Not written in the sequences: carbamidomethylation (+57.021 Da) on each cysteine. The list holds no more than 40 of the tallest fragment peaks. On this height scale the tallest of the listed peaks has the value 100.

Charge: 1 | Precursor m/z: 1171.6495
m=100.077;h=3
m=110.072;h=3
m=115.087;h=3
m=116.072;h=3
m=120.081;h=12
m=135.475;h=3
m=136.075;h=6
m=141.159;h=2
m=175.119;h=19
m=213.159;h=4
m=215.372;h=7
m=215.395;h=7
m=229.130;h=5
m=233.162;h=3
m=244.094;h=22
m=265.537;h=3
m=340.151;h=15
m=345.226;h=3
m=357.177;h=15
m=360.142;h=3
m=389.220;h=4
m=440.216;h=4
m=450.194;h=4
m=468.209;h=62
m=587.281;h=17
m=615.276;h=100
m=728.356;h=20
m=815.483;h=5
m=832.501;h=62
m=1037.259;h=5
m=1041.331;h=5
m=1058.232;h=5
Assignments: 175.119 (y1 +R), 345.226 (y3 +VA), 832.501 (y7), 340.151 (b3 +[-17.0265]-QID), 468.209 (b4 +Q), 615.276 (b5 +F), 728.356 (b6 +L), 815.483 (y7-NH3), 440.216 (a4), 587.281 (a5), 213.159 (internal LV), 244.094 (internal DQ), 357.177 (internal IDQ), 389.220 (internal QFL), 120.081 (imm(F))
Putative peptide: [-17.0265]-QIDQFLVVAR [99%]
Modifications: cyclisation to pyroglutamate on the N-terminus
Molecular formula: C54H86N14O15
Share of listed intensity explained: 84%
Observed mass: 1170.642 Da

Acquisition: Taxon: Mus musculus. Proteolysis: trypsin. Data were collected on Q Exactive HF.